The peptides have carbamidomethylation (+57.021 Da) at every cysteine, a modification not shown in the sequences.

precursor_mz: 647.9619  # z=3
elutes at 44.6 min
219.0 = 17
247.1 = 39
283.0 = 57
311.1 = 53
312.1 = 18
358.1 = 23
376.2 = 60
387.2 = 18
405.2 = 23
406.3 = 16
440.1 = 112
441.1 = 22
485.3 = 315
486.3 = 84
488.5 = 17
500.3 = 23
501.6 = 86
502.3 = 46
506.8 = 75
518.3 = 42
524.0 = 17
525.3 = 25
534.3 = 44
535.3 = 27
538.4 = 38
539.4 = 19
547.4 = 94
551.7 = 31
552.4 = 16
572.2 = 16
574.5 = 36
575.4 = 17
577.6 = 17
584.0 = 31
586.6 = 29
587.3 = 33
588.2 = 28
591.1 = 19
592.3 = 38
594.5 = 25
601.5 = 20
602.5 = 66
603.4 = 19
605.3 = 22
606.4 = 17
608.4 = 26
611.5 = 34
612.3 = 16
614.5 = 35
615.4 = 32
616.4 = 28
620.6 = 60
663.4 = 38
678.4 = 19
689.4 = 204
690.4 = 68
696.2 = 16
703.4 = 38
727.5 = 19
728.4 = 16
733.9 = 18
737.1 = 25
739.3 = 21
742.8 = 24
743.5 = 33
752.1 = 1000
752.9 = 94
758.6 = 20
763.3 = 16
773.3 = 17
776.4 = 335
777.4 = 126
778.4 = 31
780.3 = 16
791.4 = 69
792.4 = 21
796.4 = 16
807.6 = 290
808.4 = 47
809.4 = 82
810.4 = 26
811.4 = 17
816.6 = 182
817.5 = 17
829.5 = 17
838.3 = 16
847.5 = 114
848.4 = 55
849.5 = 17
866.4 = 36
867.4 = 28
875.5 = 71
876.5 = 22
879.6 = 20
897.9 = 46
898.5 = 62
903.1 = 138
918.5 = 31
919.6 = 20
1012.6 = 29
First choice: M[Oxidation]YEPETYHVIQEMQK 99%
Modified residues: oxidation on M1; Chemical formula: C85H128N20O28S2; Bonds covered: 7 of 14; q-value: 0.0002; From protein: Phospholipid-transporting ATPase DRS2 (DRS2, P39524); Location: 1229-1243; Precursor neutral mass: 1940.864 Da
Peak identities: b2 at 311.1 | b3 at 440.1 | b3+i at 441.1 | y12^3 at 501.6 | y8^2 at 506.8 | y5 at 663.4 | y11^2 at 703.4 | y12^2 at 752.1 | y6 at 776.4 | y6+i at 777.4 | y13-H2O^2 at 807.6 | y13^2 at 816.6 | y7 at 875.5 | y7+i at 876.5 | y8 at 1012.6

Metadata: Sample source (organism): Saccharomyces cerevisiae. Conditions of this sample: material: cells; treatment: DSSO crosslinking 2.5 mM; extract: GFP-Trap pull-down. The digestion used trypsin. The instrument was LTQ Orbitrap Velos, and the fragmentation method was CID. Low-resolution MS/MS; allow 0.5 m/z on fragment masses.